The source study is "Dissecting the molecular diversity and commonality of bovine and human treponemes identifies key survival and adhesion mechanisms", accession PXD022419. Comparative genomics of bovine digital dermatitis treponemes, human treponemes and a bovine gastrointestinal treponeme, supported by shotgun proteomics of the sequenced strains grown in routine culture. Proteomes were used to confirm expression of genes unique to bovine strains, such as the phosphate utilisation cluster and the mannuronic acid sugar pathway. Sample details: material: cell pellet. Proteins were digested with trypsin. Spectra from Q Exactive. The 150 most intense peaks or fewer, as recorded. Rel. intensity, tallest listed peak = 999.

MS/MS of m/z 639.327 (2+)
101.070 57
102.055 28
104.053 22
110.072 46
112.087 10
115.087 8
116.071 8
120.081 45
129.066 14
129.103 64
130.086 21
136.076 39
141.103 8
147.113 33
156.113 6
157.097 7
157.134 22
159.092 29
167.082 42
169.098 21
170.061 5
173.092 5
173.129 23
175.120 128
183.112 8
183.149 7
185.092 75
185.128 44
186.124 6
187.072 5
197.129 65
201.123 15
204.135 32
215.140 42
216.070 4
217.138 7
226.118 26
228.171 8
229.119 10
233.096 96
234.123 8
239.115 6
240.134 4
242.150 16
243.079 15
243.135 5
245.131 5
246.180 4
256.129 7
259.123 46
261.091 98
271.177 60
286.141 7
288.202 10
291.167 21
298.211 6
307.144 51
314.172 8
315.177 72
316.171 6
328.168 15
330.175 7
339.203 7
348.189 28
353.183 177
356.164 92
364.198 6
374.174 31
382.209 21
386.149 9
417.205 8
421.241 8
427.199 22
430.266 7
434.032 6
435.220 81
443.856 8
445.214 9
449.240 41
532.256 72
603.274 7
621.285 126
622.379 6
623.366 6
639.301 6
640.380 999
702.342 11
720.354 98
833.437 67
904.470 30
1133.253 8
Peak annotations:
102.055 → a1
104.053 → imm(M)
129.103 → y1-H2O
130.086 → y1-NH3
147.113 → y1
186.124 → y2-H2O
204.135 → y2
233.096 → a2
243.079 → b2-H2O
261.091 → b2
286.141 → internal VGE
291.167 → y3
298.211 → internal LAI
316.171 → internal MLA
330.175 → y4-H2O
348.189 → y4
356.164 → b3-H2O
374.174 → b3
417.205 → y5-H2O
427.199 → b4-H2O
435.220 → y5
445.214 → b4
603.274 → y7-H2O
621.285 → y7
702.342 → y8-H2O
720.354 → y8
833.437 → y9
904.470 → y10
Possible identities:
- EMLAIVGESGSGK (0.99)
PTMs: none; Theoretical neutral mass: 1276.6333 Da; Precursor neutral mass: 1276.639 Da